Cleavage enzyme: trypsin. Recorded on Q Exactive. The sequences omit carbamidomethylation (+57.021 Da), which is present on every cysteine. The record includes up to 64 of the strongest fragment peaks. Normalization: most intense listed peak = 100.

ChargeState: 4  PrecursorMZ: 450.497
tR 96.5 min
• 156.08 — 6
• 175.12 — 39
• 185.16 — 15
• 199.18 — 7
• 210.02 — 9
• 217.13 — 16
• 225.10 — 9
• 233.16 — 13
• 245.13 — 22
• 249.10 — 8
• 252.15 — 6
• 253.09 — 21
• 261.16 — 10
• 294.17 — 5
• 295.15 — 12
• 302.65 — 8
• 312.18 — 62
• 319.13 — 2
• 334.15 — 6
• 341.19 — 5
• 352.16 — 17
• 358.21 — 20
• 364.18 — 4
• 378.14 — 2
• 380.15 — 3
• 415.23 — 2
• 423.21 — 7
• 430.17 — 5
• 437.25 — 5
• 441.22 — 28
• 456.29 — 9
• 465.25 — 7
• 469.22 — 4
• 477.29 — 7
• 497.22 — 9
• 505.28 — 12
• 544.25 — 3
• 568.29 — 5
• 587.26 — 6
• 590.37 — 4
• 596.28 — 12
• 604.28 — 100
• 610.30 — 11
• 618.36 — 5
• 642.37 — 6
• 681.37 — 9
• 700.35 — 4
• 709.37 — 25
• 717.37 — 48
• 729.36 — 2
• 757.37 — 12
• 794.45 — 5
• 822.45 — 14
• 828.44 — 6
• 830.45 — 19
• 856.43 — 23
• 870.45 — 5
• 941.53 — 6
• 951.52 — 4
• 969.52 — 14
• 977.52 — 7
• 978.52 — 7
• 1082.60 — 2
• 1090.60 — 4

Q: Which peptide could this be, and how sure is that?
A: IVDHPFLFLIYEHR
Conf.: 0.99

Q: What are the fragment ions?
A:
  175.12 y1
  185.16 a2
  217.13 internal PF-CO
  225.10 internal DH-CO
  233.16 internal FL-CO
  245.13 internal PF
  253.09 internal DH
  261.16 internal FL
  294.17 y2-H2O
  295.15 y2-NH3
  302.65 y4^2+
  312.18 y2
  352.16 internal VDH
  358.21 internal PFL
  423.21 y3-H2O
  430.17 internal YEH
  437.25 a4
  441.22 y3
  465.25 b4
  497.22 internal DHPF
  505.28 internal PFLF
  587.26 y4-NH3
  604.28 y4
  618.36 internal PFLFL
  681.37 a6
  700.35 y5-NH3
  709.37 b6
  717.37 y5
  794.45 a7
  822.45 b7
  830.45 y6
  941.53 a8
  951.52 b8-H2O
  969.52 b8
  977.52 y7
  1082.60 b9
  1090.60 y8

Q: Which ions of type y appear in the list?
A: y1, y2, y3, y4, y5, y6, y7 and y8.